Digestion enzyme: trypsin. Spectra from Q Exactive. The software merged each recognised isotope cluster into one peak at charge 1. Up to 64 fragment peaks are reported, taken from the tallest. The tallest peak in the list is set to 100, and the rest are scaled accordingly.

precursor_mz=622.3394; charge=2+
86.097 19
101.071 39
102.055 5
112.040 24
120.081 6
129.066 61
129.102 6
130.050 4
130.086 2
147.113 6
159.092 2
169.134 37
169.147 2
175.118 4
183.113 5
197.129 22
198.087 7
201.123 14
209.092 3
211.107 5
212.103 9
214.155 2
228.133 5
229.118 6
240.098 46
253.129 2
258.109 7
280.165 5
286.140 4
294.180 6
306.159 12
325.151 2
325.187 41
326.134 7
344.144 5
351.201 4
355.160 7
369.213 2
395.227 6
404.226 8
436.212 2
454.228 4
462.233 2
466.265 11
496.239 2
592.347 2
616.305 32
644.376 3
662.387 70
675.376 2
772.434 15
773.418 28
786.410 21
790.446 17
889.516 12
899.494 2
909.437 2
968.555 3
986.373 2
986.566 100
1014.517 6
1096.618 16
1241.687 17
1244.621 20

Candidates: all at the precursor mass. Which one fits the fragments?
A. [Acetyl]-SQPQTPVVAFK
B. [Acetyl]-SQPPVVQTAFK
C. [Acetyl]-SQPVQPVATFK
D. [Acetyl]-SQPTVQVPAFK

Answer: C

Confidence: 0.99
Interpreted peaks:
ion	m/z
immonium Q	101.071
a1	102.055
immonium F	120.081
y1-H2O	129.102
b1	130.050
y1-NH3	130.086
y1	147.113
internal-PV-CO	169.134
internal-PV	197.129
internal-VQ	228.133
b2-H2O	240.098
b2	258.109
y2	294.180
internal-QPV	325.187
b3	355.160
internal-PVAT	369.213
y3	395.227
b4-H2O	436.212
b4	454.228
y4	466.265
internal-PVQPVA	592.347
y6-H2O	644.376
y6	662.387
y7-H2O	772.434
y7-NH3	773.418
y7	790.446
y8	889.516
y9-H2O	968.555
y9	986.566
y10-H2O	1096.618